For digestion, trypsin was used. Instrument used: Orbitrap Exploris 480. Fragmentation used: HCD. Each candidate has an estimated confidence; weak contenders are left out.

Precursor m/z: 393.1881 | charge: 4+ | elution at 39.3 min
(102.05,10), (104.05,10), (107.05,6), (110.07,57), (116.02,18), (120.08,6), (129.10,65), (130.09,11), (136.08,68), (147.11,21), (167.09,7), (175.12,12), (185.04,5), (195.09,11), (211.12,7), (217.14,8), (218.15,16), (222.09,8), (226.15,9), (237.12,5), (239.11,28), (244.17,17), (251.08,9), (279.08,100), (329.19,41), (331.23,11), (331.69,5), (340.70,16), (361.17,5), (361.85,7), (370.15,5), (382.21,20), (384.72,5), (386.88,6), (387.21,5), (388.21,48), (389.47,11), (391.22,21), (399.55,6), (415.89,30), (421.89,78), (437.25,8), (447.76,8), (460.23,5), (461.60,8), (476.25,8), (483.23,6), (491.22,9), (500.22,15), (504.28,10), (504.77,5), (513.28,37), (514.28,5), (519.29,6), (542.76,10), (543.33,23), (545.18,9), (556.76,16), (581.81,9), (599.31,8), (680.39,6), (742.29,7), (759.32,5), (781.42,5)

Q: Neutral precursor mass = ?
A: Taking the proton mass 1.00728 off the m/z and then multiplying by 4 gives 1568.723 Da.

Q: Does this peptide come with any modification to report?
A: Yes, report cyclised carbamidomethylation on C1.

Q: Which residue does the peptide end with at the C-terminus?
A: Lysine (K).

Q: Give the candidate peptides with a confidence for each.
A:
1. C(pyrocam)YTHMITHGNKPK 0.85

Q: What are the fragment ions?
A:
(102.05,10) unknown, (104.05,10) imm. M, (107.05,6) unknown, (110.07,57) imm. H, (116.02,18) a1, (120.08,6) unknown, (129.10,65) y1-H2O, (130.09,11) y1-NH3, (136.08,68) imm. Y, (147.11,21) y1, (167.09,7) int(HG-CO), (175.12,12) unknown, (185.04,5) unknown, (195.09,11) int(HG), (211.12,7) int(TH-CO), (217.14,8) unknown, (218.15,16) unknown, (222.09,8) unknown, (226.15,9) y2-H2O, (237.12,5) unknown, (239.11,28) int(TH), (244.17,17) y2, (251.08,9) unknown, (279.08,100) a2, (329.19,41) unknown, (331.23,11) unknown, (331.69,5) unknown, (340.70,16) y6++, (361.17,5) unknown, (361.85,7) unknown, (370.15,5) int(THM), (382.21,20) unknown, (384.72,5) unknown, (386.88,6) unknown, (387.21,5) unknown, (388.21,48) y10+++, (389.47,11) unknown, (391.22,21) y7++, (399.55,6) unknown, (415.89,30) unknown, (421.89,78) y11+++, (437.25,8) unknown, (447.76,8) y8++, (460.23,5) unknown, (461.60,8) unknown, (476.25,8) y12+++, (483.23,6) unknown, (491.22,9) unknown, (500.22,15) unknown, (504.28,10) y9-H2O++, (504.77,5) y9-NH3++, (513.28,37) y9++, (514.28,5) unknown, (519.29,6) unknown, (542.76,10) unknown, (543.33,23) y5, (545.18,9) b4, (556.76,16) unknown, (581.81,9) y10++, (599.31,8) unknown, (680.39,6) y6, (742.29,7) unknown, (759.32,5) unknown, (781.42,5) y7

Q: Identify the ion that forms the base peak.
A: The peak at m/z 279.08 comes from a2, that is, the first 2 residues (CY), charge 1+, minus CO.